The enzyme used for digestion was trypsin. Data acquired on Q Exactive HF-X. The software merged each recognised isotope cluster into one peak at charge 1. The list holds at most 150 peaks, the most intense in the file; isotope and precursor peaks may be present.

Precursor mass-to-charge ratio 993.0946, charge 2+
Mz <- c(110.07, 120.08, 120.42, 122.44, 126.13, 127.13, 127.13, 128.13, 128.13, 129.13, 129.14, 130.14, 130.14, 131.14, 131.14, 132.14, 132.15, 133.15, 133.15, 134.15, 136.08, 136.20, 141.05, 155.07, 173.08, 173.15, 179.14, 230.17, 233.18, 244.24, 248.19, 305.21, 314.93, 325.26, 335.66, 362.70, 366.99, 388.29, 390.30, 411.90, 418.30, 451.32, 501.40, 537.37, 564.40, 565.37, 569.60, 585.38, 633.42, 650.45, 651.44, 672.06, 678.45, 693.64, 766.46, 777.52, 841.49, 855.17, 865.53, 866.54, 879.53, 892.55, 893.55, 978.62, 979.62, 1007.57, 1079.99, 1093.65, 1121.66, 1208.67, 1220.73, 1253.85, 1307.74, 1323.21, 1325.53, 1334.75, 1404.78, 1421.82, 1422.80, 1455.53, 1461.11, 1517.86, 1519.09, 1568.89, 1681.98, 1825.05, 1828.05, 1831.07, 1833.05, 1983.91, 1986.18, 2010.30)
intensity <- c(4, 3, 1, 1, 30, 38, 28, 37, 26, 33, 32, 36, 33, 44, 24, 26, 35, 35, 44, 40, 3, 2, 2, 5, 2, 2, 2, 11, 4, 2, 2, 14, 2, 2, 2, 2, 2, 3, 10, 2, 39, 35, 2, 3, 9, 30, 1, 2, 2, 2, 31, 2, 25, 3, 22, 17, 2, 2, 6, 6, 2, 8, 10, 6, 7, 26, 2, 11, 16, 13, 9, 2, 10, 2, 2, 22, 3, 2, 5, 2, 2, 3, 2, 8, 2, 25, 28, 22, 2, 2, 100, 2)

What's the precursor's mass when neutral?
1984.175 Da, the result of (m/z minus 1.00728) times 2.

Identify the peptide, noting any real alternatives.
(tmtpro)-LFLVDDLVDSLK(tmtpro)
Match probability: 0.99

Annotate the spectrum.
120.08 is imm(F); 126.13 is reporter ion; 127.13 is reporter ion; 127.13 is reporter ion; 128.13 is reporter ion; 128.13 is reporter ion; 129.13 is reporter ion; 129.14 is reporter ion; 130.14 is reporter ion; 130.14 is reporter ion; 131.14 is reporter ion; 131.14 is reporter ion; 132.14 is reporter ion; 132.15 is reporter ion; 133.15 is reporter ion; 133.15 is reporter ion; 134.15 is reporter ion; 305.21 is whole tag; 390.30 is a1; 418.30 is b1; 451.32 is y1; 537.37 is a2; 564.40 is y2; 565.37 is b2; 633.42 is y3-18; 650.45 is a3; 651.44 is y3; 678.45 is b3; 766.46 is y4; 777.52 is b4; 865.53 is y5; 866.54 is y5+i; 892.55 is b5; 978.62 is y6; 979.62 is y6+i; 1007.57 is b6; 1093.65 is y7; 1208.67 is y8; 1307.74 is y9; 1334.75 is b9

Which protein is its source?
Reticulon (RTN4, A0A9F3VZH3), residues 886 to 897.

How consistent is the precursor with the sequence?
The deviation from the calculated m/z of 993.0944 is +0.2 ppm.

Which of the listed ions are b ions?
b1, b2, b3, b4, b5, b6 and b9.

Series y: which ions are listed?
y1, y2, y3, y4, y5, y6, y7, y8 and y9.